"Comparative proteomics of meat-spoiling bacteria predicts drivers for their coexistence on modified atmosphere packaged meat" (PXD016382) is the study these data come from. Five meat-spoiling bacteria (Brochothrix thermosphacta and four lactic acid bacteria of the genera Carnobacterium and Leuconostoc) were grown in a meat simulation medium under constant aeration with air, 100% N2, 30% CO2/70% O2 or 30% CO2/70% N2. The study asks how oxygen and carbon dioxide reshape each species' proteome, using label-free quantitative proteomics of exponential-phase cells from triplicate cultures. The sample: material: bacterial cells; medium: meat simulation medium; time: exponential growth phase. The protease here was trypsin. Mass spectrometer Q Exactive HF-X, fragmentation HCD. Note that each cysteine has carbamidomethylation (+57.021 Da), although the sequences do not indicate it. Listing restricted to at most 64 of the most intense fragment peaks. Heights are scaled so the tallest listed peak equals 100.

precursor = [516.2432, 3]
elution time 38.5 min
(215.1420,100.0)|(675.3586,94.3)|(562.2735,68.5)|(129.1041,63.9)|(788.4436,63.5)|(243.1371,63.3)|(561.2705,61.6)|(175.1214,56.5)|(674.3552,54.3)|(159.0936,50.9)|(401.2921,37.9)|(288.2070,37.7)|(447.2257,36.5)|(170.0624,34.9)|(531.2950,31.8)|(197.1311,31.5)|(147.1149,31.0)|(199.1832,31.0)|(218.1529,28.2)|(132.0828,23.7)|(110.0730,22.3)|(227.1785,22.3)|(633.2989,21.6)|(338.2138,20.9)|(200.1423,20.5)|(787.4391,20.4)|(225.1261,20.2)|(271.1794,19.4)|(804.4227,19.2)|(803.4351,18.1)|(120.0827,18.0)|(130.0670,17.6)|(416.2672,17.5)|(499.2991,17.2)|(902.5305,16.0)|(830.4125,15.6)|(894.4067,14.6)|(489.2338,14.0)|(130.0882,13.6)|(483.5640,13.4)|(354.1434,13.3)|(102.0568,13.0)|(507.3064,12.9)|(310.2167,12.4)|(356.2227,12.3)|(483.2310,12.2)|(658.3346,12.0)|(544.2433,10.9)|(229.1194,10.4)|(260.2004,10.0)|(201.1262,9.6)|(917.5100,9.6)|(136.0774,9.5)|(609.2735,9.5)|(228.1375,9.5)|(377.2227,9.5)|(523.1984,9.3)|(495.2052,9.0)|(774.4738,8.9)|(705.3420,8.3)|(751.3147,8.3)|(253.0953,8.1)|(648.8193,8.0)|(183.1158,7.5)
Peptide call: WTDHIDTM[Oxidation]DQLR (high)
Modifications: oxidation on M8
Elemental formula: C65H99N19O23S
Calculated monoisotopic mass: 1545.6882 Da
Precursor error: +12.6 ppm
Intensity explained: 17%
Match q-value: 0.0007
Marked peaks: {"175.12": "y1", "288.21": "y2", "416.27": "y3", "531.30": "y4", "894.41": "y7", "271.18": "y2-NH3", "830.41": "y7-CH4SO", "110.07": "imm. H", "159.09": "imm. W"}
Probably co-isolated: ELILNGGDAK, charge 2, m/z 515.29; its peaks: y1 147.11, y2 218.15, b2 243.14, b3 356.22, y5 447.23, y6 561.27, y7 674.36, y8 787.44